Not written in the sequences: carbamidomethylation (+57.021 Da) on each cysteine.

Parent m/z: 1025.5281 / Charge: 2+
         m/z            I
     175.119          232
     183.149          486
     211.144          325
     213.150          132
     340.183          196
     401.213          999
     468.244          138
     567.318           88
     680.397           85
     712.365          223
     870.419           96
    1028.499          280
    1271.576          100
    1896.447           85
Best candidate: LVPIEQVQDGTGTPVDPER (90%)
Calculated mass: 2049.0378 Da | Intensity explained: 86% | Bond coverage: 7 of 18 | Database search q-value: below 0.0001 | Precursor neutral mass: 2049.042 Da | Stretches of unproven order: L1-Q6, Q8-D9, G10-T11, G12-T13, P14-D16, P17-E18
Matched peaks:
175.12  y1
401.21  y3
712.37  y6
870.42  y8
1028.50  y10
1271.58  y12
680.40  b6
183.15  PI-CO internal
211.14  PI internal
468.24  PIEQ internal

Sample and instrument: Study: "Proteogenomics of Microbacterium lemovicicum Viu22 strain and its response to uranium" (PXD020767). Organism of origin: Microbacterium sp. LEw-1055. Sample details: strain: Viu22. Enzymatic digestion was performed using trypsin. Instrument = Q Exactive HF.